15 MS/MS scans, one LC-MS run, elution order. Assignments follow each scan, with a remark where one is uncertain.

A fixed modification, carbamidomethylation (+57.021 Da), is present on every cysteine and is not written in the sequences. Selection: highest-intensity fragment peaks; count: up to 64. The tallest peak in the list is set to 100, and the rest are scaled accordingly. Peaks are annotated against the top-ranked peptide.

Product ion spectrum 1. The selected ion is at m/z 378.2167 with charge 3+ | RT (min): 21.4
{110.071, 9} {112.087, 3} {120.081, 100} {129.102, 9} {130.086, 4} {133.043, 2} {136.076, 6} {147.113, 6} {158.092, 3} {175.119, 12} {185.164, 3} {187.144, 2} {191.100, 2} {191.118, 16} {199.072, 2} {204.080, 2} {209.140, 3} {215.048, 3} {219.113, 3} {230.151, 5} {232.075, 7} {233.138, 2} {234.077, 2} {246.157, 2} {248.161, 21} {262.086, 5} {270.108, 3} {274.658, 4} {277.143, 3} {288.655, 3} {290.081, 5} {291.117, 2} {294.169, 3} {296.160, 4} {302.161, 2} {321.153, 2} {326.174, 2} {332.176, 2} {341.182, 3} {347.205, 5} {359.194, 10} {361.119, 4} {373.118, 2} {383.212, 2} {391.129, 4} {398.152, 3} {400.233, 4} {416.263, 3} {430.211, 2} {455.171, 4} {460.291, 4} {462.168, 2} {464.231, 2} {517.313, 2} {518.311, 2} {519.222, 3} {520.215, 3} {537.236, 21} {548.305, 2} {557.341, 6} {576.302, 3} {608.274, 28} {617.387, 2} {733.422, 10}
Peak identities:
175.119  y1+ +R
347.205  y3+ +AT
460.291  y4+ +L
557.341  y5+ +P
294.169  b2+ +HR
576.302  b5+ +PGQ
288.655  b5++
158.092  y1-NH3+
277.143  b2-NH3+
548.305  a5+
110.071  immonium H
112.087  immonium R-NH3
Best candidate: HRPGQPLATR
Confidence in the match: 0.90

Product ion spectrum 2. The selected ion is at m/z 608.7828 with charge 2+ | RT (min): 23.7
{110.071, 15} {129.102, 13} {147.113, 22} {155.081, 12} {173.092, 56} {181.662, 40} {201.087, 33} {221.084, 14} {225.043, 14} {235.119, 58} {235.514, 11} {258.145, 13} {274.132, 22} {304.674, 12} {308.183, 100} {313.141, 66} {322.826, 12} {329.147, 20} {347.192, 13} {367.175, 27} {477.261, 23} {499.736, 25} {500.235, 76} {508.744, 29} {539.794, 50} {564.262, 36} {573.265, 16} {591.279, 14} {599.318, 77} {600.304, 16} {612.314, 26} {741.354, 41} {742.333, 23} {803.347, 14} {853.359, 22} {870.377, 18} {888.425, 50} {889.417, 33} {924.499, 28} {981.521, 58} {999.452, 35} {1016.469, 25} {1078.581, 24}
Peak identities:
147.113  y1+ +K
347.192  y3+ +AE
612.314  y5+ +HQ
741.354  y6+ +E
888.425  y7+ +F
1016.469  y8+ +Q
508.744  y8++
573.265  y9++ +E
201.087  b2+ +AE
329.147  b3+ +Q
870.377  b7+
129.102  y1-H2O+
258.145  y2-H2O+
999.452  y8-NH3+
499.736  y8-H2O++
500.235  y8-NH3++
564.262  y9-H2O++
853.359  b7-NH3+
173.092  a2+
110.071  immonium H
Best candidate: AEQFEHQAEK
Confidence in the match: 0.99

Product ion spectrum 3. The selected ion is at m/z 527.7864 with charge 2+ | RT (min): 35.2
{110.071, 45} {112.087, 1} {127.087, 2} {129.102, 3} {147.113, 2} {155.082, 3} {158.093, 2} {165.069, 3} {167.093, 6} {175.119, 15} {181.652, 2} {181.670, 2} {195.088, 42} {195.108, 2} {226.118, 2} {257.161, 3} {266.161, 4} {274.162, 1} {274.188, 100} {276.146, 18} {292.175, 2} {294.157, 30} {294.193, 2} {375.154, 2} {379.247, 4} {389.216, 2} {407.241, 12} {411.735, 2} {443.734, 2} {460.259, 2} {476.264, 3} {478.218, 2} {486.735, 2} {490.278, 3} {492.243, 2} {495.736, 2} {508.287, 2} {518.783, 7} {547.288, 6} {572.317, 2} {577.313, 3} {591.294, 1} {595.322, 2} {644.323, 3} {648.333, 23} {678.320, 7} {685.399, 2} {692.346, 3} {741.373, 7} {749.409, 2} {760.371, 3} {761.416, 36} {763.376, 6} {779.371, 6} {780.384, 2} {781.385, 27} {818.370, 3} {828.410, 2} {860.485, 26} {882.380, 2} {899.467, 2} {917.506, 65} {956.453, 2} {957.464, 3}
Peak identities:
175.119  y1+ +R
274.188  y2+ +V
389.216  y3+ +D
547.288  y5+ +SA
648.333  y6+ +T
761.416  y7+ +I
860.485  y8+ +V
917.506  y9+ +G
195.088  b2+ +HG
294.157  b3+ +V
407.241  b4+ +I
508.287  b5+ +T
595.322  b6+ +S
781.385  b8+ +AD
158.093  y1-NH3+
257.161  y2-NH3+
276.146  b3-H2O+
490.278  b5-H2O+
577.313  b6-H2O+
763.376  b8-H2O+
167.093  a2+
266.161  a3+
379.247  a4+
518.783  prec-H2O++
375.154  TSAD internal
110.071  immonium H
112.087  immonium R-NH3
Best candidate: HGVITSADVR
Confidence in the match: 0.99

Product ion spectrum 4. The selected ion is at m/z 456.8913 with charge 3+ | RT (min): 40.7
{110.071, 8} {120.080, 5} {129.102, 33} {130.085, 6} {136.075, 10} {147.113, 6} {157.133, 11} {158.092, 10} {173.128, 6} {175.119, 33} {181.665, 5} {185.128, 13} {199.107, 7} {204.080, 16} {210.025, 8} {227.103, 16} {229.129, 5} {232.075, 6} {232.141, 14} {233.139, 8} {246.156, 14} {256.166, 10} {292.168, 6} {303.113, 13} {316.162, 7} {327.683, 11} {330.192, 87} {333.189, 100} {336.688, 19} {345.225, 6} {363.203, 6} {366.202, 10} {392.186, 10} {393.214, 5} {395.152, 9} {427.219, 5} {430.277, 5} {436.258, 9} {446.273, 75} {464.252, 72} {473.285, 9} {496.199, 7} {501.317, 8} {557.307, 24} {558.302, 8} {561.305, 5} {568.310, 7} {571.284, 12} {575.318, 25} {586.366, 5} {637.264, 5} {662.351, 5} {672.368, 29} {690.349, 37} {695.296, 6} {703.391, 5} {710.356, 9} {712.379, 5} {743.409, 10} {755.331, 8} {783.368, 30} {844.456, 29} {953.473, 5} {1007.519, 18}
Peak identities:
147.113  y1+ +K
571.284  y5+
783.368  y7+ +PD
392.186  y7++
953.473  y9+ +AV
232.075  b2+ +CA
303.113  b3+ +A
129.102  y1-H2O+
130.085  y1-NH3+
204.080  a2+
110.071  immonium H
Best candidate: CAAIAVPDHGTEK
Confidence in the match: 0.90

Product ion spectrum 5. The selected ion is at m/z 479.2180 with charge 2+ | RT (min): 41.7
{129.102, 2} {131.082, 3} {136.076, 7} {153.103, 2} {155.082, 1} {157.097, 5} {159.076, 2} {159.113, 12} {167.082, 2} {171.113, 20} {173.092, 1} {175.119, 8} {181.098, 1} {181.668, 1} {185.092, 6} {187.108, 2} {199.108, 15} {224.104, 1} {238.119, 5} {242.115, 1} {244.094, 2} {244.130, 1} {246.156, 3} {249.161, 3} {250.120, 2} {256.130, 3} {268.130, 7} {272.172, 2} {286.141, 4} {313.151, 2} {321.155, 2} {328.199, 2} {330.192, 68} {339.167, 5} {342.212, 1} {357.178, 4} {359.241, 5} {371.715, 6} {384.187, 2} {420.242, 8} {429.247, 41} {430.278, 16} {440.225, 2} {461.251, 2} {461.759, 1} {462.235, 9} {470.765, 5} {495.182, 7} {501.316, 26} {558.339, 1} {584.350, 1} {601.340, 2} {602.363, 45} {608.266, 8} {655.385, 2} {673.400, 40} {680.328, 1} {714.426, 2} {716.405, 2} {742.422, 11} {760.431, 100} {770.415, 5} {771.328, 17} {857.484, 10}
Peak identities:
175.119  y1+ +R
495.182  y3+ +CC
608.266  y4+ +L
771.328  y5+ +Y
187.108  b2+ +SV
159.113  a2+
136.076  immonium Y
Best candidate: SVYLCCR
Confidence in the match: 0.90
Apparently also in the isolation window: TPSATAALAR, 2+, precursor 479.77. Ions: b2+ 199.108, y2+ 246.156, b3+ 286.141, b4+ 357.178, y3+ 359.241, y4+ 430.278, y5+ 501.316, y6+ 602.363, y7+ 673.400, y8+ 760.431, y9+ 857.484

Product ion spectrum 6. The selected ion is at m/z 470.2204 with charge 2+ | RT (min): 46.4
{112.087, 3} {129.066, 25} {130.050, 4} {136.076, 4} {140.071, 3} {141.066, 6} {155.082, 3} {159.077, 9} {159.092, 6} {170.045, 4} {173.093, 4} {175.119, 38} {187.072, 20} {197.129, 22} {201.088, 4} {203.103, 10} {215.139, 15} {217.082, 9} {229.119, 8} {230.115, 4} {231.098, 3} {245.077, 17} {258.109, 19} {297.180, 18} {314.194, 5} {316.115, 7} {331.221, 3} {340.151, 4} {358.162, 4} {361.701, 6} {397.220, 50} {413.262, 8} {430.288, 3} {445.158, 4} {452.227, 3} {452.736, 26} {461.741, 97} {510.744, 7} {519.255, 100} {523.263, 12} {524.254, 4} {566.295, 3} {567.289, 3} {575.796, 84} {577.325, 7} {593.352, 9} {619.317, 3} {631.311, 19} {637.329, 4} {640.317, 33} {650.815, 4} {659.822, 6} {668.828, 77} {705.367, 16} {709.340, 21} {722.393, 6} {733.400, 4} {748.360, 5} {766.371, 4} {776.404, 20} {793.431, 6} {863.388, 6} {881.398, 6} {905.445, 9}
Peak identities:
175.119  y1+ +R
452.227  y3+ +NY
523.263  y4+ +A
709.340  y5+ +W
231.098  b2+ +TE
203.103  a2+
112.087  immonium R-NH3
136.076  immonium Y
159.092  immonium W
Best candidate: TEWANYR
Confidence in the match: 0.90
Apparently also in the isolation window: AGEIDEAEYVRR, 3+, precursor 469.90. Ions: b2+ 129.066, b3+ 258.109, y2+ 331.221, y3+ 430.288, y4+ 593.352, y5+ 722.393, y6+ 793.431

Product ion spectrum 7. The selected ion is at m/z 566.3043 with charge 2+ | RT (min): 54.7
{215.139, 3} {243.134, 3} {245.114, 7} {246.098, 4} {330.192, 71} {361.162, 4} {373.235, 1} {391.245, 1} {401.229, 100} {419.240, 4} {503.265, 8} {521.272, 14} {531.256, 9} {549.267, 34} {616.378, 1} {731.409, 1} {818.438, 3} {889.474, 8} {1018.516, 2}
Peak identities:
616.378  y6+
731.409  y7+ +D
818.438  y8+ +S
889.474  y9+ +A
1018.516  y10+ +E
243.134  b2+ +IE
215.139  a2+
Best candidate: IEASDISVAAR
Confidence in the match: 0.90

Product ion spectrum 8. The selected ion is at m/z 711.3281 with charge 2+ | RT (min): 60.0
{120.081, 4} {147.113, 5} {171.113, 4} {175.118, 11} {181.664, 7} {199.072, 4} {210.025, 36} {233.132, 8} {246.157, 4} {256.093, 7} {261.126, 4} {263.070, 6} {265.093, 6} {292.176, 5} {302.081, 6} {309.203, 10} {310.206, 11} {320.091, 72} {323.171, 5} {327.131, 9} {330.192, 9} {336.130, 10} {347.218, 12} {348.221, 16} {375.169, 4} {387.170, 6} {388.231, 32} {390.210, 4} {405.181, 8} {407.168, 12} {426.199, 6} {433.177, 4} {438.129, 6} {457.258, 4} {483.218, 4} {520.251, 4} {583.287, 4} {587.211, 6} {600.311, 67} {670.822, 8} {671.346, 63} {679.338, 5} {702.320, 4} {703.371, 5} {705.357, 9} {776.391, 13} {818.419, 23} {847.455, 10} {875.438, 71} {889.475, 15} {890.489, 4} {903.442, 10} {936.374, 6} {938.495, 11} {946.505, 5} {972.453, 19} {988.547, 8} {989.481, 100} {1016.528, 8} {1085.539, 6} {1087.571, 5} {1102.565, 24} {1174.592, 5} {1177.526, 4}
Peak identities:
175.118  y1+ +R
246.157  y2+ +A
388.231  y4+ +AA
600.311  y6+ +PD
671.346  y7+ +A
818.419  y8+ +F
875.438  y9+ +G
989.481  y10+ +N
1102.565  y11+ +I
320.091  b3+ +GDM(ox)
433.177  b4+ +I
583.287  y6-NH3+
972.453  y10-NH3+
1085.539  y11-NH3+
256.093  b3-CH4SO+
302.081  b3-H2O+
483.218  b5-CH4SO+
587.211  b6-NH3+
405.181  a4+
702.320  prec-H2O++
233.132  M(ox)I-CO internal
261.126  M(ox)I internal
263.070  DM(ox) internal
375.169  M(ox)IN internal
426.199  PDAAA internal
120.081  immonium F
Best candidate: GDM(ox)INGFAPDAAAR
Confidence in the match: 0.99

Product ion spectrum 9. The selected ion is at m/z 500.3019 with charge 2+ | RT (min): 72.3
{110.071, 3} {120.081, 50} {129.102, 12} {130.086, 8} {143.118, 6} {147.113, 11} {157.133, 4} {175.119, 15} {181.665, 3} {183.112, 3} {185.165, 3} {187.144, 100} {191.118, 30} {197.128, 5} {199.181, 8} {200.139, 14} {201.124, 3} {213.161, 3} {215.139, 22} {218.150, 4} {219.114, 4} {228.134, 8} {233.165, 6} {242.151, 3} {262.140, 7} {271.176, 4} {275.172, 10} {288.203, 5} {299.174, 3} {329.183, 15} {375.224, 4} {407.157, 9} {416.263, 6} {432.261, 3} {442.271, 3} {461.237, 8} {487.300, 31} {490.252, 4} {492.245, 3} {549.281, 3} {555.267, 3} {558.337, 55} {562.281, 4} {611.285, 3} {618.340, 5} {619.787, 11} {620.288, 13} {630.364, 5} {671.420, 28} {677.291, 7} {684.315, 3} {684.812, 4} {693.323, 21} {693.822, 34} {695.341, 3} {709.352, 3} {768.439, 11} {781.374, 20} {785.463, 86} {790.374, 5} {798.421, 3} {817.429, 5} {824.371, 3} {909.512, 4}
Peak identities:
175.119  y1+ +R
288.203  y2+ +L
416.263  y3+ +Q
487.300  y4+ +A
558.337  y5+ +A
671.420  y6+ +L
785.463  y7+ +N
215.139  b2+ +TL
329.183  b3+ +N
442.271  b4+ +L
271.176  y2-NH3+
768.439  y7-NH3+
197.128  b2-H2O+
187.144  a2+
200.139  LN-CO internal
228.134  LN internal
242.151  QL internal
299.174  NLA internal
Best candidate: TLNLAAQLR
Confidence in the match: 0.99
Apparently also in the isolation window: IFEREDFTGEGAK, 3+, precursor 500.24. Ions: y1+ 147.113, y2+ 218.150, y3+ 275.172, y5+ 461.237, y6+ 562.281, y7+ 709.352, b6+ 790.374

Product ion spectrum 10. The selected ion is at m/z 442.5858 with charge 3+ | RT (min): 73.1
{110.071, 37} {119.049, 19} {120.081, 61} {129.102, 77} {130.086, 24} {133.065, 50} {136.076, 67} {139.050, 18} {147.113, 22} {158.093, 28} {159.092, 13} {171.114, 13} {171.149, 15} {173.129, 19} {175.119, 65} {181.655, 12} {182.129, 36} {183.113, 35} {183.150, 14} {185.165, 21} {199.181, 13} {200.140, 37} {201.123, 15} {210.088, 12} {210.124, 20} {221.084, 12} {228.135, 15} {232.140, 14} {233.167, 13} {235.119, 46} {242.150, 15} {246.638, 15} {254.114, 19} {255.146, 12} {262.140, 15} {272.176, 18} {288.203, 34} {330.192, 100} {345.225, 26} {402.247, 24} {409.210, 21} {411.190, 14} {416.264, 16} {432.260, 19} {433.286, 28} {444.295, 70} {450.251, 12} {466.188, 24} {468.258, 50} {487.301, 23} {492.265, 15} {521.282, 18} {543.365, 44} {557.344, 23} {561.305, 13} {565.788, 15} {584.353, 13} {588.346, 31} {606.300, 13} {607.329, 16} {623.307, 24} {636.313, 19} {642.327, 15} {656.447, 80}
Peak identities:
175.119  y1+ +R
288.203  y2+ +L
416.264  y3+ +Q
487.301  y4+ +A
588.346  y5+ +T
158.093  y1-NH3+
450.251  y8-H2O++
183.150  a2+
Best candidate: LPPTDLTTAQLR
Confidence in the match: 0.90

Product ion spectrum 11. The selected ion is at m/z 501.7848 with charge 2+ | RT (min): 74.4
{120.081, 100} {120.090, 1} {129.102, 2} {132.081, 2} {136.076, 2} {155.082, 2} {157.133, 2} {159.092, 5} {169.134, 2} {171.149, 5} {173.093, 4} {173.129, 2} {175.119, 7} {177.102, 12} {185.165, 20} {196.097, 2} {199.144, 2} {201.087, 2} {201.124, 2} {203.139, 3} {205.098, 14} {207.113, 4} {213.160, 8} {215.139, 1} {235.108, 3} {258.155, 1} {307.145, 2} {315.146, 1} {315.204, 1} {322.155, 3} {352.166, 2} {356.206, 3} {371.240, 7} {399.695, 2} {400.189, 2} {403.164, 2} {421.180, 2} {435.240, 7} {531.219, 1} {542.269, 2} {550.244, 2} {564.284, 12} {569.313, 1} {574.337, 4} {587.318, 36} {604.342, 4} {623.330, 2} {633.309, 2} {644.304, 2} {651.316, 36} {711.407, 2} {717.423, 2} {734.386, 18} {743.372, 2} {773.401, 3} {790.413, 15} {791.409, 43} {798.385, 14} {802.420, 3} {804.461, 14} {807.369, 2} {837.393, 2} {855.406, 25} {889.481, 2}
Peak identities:
574.337  y4+
790.413  y6+ +TD
889.481  y7+ +V
213.160  b2+ +LV
743.372  b6+
129.102  y1-H2O+
185.165  a2+
159.092  immonium W
Best candidate: LVTDWQLK
Confidence in the match: 0.90
Apparently also in the isolation window: FGFSEIM(ox)R, 2+, precursor 501.74. Ions: y1+ 175.119, b2+ 205.098, y2+ 322.155, b3+ 352.166, y3+ 435.240, y4+ 564.284, y5+ 651.316, y6+ 798.385, y7+ 855.406

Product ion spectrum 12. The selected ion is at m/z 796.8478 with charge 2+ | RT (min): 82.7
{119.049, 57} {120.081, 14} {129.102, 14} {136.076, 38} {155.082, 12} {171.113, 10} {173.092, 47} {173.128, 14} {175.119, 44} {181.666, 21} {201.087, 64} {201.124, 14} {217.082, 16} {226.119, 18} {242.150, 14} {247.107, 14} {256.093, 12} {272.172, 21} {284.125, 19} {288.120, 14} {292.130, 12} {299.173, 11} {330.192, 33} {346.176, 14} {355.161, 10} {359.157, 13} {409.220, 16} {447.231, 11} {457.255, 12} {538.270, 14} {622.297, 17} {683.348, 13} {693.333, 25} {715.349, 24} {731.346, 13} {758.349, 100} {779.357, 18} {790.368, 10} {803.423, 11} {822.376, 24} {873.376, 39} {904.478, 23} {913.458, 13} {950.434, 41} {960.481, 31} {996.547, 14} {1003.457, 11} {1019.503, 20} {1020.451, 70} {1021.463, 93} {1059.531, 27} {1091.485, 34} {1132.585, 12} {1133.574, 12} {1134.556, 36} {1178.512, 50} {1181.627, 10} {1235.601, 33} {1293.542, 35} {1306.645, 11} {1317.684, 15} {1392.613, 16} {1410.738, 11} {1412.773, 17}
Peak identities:
175.119  y1+ +R
409.220  y3+ +FS
538.270  y4+ +E
758.349  y6+ +GY
873.376  y7+ +D
1020.451  y8+ +F
1091.485  y9+ +A
1178.512  y10+ +S
1293.542  y11+ +D
1392.613  y12+ +V
201.087  b2+ +AE
173.092  a2+
120.081  immonium F
136.076  immonium Y
Best candidate: AEVDSAFDGYEFSR
Confidence in the match: 0.99
Apparently also in the isolation window: TDAATLAQEAGNFER, 2+, precursor 797.38. Ions: b2+ 217.082, b3+ 288.120, b4+ 359.157, y5+ 622.297, y6+ 693.333, y7+ 822.376, y8+ 950.434, y10+ 1134.556, y11+ 1235.601, y12+ 1306.645

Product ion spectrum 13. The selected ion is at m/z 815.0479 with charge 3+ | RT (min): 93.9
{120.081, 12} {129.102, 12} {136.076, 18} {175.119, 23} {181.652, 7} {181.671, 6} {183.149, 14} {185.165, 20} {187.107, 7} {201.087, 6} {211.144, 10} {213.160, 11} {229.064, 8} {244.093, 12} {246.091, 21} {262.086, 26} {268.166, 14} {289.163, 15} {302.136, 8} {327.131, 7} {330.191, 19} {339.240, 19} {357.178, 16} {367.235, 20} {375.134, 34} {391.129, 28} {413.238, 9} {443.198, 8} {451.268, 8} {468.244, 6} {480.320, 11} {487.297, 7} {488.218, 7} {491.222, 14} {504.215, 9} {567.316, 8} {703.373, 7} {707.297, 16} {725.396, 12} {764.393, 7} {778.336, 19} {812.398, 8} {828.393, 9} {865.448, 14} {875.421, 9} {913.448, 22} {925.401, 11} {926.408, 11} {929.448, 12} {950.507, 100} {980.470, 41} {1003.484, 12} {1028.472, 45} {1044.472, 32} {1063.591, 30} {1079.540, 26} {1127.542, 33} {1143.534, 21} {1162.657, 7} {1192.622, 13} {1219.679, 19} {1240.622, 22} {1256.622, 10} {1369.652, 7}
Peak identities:
175.119  y1+ +R
289.163  y2+ +N
491.222  y4+ +SD
707.297  y6+ +TD
778.336  y7+ +A
925.401  y8+ +F
213.160  b2+ +LV
413.238  b4+ +AE
185.165  a2+
120.081  immonium F
136.076  immonium Y
926.408  y8+ isotope
Best candidate: LVAELVGDKDADEYFATDSDNR
Confidence in the match: 0.90
Apparently also in the isolation window: M(ox)NELVDTTEMYLR, 2+, precursor 815.88. Ions: b2+ 262.086, b3+ 391.129, y3+ 451.268, b4+ 504.215, y6+ 812.398, y7+ 913.448, y8+ 1028.472, y9+ 1127.542, y10+ 1240.622

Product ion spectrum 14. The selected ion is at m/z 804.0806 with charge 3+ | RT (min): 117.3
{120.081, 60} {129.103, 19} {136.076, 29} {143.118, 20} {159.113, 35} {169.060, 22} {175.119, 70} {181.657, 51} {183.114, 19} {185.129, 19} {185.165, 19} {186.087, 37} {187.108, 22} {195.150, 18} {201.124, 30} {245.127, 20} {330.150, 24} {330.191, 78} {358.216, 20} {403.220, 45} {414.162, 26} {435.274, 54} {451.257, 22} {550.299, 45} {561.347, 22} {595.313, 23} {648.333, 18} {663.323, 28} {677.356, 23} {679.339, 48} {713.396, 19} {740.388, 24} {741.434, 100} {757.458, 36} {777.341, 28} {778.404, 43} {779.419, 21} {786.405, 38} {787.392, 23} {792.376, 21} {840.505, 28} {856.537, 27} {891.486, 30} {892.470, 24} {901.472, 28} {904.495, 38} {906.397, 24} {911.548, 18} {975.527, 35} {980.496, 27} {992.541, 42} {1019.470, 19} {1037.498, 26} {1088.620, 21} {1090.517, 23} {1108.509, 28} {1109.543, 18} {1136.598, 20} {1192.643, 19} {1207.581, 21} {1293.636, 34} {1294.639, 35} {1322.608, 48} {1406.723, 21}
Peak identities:
561.347  y5+
403.220  y7++ +PM(ox)
904.495  y8+ +V
975.527  y9+ +A
1088.620  y10+ +L
1037.498  b10+
1108.509  b11+ +A
1207.581  b12+ +V
1322.608  b13+ +D
129.103  y1-H2O+
741.434  y7-CH4SO+
840.505  y8-CH4SO+
414.162  b5-H2O+
777.341  b8-H2O+
906.397  b9-H2O+
1019.470  b10-H2O+
1090.517  b11-H2O+
136.076  immonium Y
Best candidate: GSGTEVTYELAVDLAVPM(ox)IGMLK
Confidence in the match: 0.80
Not ruled out: GSGTEVTYELAVDLAVPMIGM(ox)LK (0.10)
Too few site-determining ions to place the modification firmly.

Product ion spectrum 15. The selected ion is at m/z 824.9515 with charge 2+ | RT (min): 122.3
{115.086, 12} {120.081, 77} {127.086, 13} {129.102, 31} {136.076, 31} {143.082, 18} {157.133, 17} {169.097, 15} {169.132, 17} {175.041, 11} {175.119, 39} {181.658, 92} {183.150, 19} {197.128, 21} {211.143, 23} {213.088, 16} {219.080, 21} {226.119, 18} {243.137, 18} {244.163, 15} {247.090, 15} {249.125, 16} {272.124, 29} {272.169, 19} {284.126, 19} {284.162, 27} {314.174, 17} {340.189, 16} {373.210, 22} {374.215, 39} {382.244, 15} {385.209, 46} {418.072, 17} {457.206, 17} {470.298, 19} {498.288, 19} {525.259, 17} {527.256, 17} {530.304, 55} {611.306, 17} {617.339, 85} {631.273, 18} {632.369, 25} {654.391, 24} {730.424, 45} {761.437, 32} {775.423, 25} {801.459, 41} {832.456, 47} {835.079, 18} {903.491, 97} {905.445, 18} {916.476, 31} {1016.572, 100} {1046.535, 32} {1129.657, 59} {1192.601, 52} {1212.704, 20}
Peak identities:
175.119  y1+ +R
632.369  y6+
832.456  y8+ +AE
903.491  y9+ +A
1016.572  y10+ +I
1129.657  y11+ +I
373.210  b4+
1212.704  y12-CH4SO+
284.162  b3-H2O+
272.124  AAE internal
314.174  AEL internal
385.209  IAAE internal
Best candidate: TSLAM(ox)IIAAELGSSLR
Confidence in the match: 0.90

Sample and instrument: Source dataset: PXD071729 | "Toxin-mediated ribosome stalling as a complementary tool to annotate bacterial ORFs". The sample under study is from Mycobacterium tuberculosis H37Rv. The digest was prepared with trypsin. MS/MS acquired on Orbitrap Eclipse.